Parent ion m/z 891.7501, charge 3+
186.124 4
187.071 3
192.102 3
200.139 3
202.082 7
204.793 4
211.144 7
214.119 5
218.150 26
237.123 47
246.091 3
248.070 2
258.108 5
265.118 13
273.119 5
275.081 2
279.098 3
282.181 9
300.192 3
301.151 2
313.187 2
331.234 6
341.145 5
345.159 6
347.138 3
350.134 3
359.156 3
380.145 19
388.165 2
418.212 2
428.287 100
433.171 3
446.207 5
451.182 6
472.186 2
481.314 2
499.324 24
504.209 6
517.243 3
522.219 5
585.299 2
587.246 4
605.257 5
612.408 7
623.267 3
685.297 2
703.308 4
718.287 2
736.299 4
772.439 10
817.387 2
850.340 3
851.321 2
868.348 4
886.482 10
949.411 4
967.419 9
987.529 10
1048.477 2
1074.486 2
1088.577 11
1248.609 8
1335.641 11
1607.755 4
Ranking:
* TYDAATMNVVSNASC[+57.0215]TTNC[+57.0215]LAPLAK [99%]
Modifications: carbamidomethylation on C15 and carbamidomethylation on C19
Chemical formula: C110H181N31O40S3
Theoretical neutral mass: 2672.2244 Da
Explained intensity: 91%
Bonds covered: 19 of 24
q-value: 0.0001
Order not fixed by the main ion series: T1-Y2, M7-N8, S11-A13, A24-K25
Peaks accounted for:
y2 218.150
y3 331.234
y4 428.287
y5 499.324
y6 612.408
y7 772.439
y8 886.482
y9 987.529
y10 1088.577
y11 1248.609
y12 1335.641
y15 1607.755
b2 265.118
b3 380.145
b4 451.182
b5 522.219
b6 623.267
b8 868.348
b9 967.419
y2-H2O 200.139
b4-H2O 433.171
b5-H2O 504.209
b6-H2O 605.257
b7-H2O 736.299
b8-H2O 850.340
b8-NH3 851.321
b9-H2O 949.411
b10-H2O 1048.477
a2 237.123
internal-NV-CO 186.124
internal-DA 187.071
internal-SN 202.082
internal-PL 211.144
internal-NV 214.119
internal-MN 246.091
internal-SC[+57.0215] 248.070
internal-DAA 258.108
internal-SNA 273.119
internal-NC[+57.0215] 275.081
internal-YD 279.098
internal-LAP 282.181
internal-VSN 301.151
internal-NVV 313.187
internal-MNV 345.159
internal-TMN 347.138
internal-YDA 350.134
internal-DAAT 359.156
internal-NC[+57.0215]L 388.165
internal-TMNV 446.207

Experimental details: Proteolysis was carried out with trypsin. Measured on Q Exactive.